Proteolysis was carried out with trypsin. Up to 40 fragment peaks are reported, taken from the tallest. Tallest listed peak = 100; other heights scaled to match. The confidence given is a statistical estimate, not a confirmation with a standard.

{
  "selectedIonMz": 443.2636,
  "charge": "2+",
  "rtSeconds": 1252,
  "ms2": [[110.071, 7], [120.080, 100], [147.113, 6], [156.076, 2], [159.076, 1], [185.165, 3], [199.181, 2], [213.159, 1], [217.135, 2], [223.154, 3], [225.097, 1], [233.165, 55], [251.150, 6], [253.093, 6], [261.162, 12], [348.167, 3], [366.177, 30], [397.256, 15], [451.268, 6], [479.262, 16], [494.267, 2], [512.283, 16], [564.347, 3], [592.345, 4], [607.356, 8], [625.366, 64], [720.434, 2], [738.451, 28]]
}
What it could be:
1. FLLDHLK (75%)
2. FLIDHIK (20%)
Fragment matches, assuming the first:
147.113: y_1+
397.256: y_3+
512.283: y_4+
625.366: y_5+
738.451: y_6+
261.162: b_2+
607.356: y_5-H2O+
720.434: y_6-H2O+
233.165: a_2+
223.154: int(HL-CO)
225.097: int(DH-CO)
251.150: int(HL)
253.093: int(DH)
366.177: int(LDH)
479.262: int(LLDH)
110.071: Imm-H
120.080: Imm-F